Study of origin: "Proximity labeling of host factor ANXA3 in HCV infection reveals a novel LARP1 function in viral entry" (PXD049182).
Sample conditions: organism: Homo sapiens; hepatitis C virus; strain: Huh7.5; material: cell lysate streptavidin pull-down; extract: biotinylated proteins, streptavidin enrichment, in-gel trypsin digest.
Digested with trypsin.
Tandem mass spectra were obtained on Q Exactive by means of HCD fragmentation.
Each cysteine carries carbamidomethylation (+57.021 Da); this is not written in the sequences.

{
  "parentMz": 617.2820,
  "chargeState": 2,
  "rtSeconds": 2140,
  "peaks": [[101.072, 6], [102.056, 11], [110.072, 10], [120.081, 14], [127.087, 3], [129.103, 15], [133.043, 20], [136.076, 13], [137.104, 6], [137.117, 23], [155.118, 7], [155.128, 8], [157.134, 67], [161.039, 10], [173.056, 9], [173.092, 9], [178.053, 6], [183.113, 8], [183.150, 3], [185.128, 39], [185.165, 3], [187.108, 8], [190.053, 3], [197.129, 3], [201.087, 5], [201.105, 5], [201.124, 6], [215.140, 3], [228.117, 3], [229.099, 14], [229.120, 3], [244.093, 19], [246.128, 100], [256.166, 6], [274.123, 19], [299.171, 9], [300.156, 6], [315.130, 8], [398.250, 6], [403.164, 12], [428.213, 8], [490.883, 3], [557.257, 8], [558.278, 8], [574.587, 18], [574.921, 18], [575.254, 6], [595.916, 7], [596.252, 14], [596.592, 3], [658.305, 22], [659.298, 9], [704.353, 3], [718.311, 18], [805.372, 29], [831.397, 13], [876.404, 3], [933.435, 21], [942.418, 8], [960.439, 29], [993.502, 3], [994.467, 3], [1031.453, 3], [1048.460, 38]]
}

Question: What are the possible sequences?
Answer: CIELCCGSVK[+8.0142] [99%]

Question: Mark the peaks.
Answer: 102.056 = Imm-E, 133.043 = a1, 137.117 = y1-18, 155.128 = y1, 246.128 = a2, 274.123 = b2, 398.250 = y4, 403.164 = b3, 558.278 = y5, 718.311 = y6, 831.397 = y7, 960.439 = y8

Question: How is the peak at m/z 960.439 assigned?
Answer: The peak at m/z 960.439 comes from y8, that is, the last 8 residues (ELCCGSVK), charge 1+.

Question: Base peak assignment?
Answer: Ion: a2. m/z: 246.128. Corresponds to the first 2 residues (CI), charge 1+, minus CO.